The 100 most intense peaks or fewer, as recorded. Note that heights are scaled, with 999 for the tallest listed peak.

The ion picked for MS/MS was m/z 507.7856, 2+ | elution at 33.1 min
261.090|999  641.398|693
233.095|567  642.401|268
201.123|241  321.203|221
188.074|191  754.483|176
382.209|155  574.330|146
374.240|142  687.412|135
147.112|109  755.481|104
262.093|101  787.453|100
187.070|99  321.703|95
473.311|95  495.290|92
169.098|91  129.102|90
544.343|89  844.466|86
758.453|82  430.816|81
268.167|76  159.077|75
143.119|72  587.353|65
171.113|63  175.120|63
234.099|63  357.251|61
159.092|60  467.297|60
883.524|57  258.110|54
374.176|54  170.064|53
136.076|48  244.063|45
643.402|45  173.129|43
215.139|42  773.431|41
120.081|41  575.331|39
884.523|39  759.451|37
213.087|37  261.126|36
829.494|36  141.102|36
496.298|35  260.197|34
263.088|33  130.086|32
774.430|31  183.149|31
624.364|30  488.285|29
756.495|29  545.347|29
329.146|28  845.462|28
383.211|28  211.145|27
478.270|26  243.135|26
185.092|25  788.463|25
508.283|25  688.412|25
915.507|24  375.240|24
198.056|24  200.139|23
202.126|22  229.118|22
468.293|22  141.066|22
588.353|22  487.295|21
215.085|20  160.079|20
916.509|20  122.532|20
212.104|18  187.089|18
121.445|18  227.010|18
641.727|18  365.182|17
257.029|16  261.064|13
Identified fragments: y1 +K (147.112); y2 +L (260.197); y3 +N (374.240); y4 +V (473.311); y5 +A (544.343); y6 +P (641.398); y6(2+) (321.203); y7 +L (754.483); y8 +E (883.524); b2 +ME (261.090); b3 +L (374.176); y1-18 (129.102); y1-17 (130.086); a2 (233.095); int. PA-28 (141.102); int. AV-28 (143.119); int. PA (169.098); int. AV (171.113); int. LP-28 (183.149); int. LP (211.145); int. EL-28 (215.139); int. EL (243.135); int. PAV (268.167); int. PAVN (382.209); int. PAVNL (495.290); a2 13C (234.099); b2 13C (262.093); y6(2+) 13C (321.703); y3 13C (375.240); int. PAVN 13C (383.211); y5 13C (545.347); y6 13C (642.401); y6 13C2 (643.402); y7 13C (755.481); y8 13C (884.523)
Matches:
1) MELPAVNLK | 99%
Calculated monoisotopic mass: 1013.5580 Da
Bonds covered: 8 of 8
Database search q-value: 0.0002
Observed mass: 1013.557 Da
Order not shown by the fragments: none

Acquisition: This one is from Homo sapiens. Sample conditions: strain: A431; treatment: BH3-mimetic cocktail (ABT-737 plus S63845); dose: 2.5 µM ABT-737, 0.5 µM S63845. For digestion, trypsin was used. Fragmentation by HCD; spectra measured on Orbitrap Eclipse.